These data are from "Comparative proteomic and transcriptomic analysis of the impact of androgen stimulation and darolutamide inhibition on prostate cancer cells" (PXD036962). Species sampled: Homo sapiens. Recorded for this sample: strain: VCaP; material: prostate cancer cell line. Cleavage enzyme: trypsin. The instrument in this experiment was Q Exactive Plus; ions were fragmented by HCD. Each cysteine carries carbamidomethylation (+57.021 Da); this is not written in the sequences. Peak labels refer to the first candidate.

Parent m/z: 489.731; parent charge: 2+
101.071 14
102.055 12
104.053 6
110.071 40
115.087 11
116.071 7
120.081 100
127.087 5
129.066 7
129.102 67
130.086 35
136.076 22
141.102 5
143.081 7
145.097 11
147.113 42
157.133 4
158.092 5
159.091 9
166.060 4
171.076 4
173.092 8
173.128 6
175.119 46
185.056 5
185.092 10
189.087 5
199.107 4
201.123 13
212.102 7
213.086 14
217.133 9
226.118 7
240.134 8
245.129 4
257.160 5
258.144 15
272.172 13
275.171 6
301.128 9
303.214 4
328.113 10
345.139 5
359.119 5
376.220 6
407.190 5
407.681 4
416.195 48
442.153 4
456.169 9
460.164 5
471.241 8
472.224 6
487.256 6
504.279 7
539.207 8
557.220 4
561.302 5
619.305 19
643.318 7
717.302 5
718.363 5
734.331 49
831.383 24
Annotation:
- 147.113: y1 +K
- 275.171: y2 +Q
- 376.220: y3 +T
- 504.279: y4 +Q
- 619.305: y5 +D
- 734.331: y6 +D
- 831.383: y7 +P
- 416.195: y7²⁺
- 245.129: b2 +FP
- 129.102: y1-H2O
- 130.086: y1-NH3
- 257.160: y2-H2O
- 258.144: y2-NH3
- 487.256: y4-NH3
- 717.302: y6-NH3
- 407.190: y7-H2O²⁺
- 407.681: y7-NH3²⁺
- 217.133: a2
- 185.092: internal PD-CO
- 213.086: internal PD
- 328.113: internal PDD
- 345.139: internal DQT
- 359.119: internal DDQ
- 456.169: internal PDDQ
- 460.164: internal DDQT
- 557.220: internal PDDQT
- 101.071: imm Q
- 120.081: imm F
Putative IDs: {"FPDDQTQK": "99%"}
PTMs: none; Theoretical neutral mass: 977.4454 Da; Intensity explained: 61%; Bond coverage: 7 of 7; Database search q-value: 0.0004; Protein: Golgin subfamily A member 4 (GOLGA4, Q13439); Species: Homo sapiens; Observed mass: 977.447 Da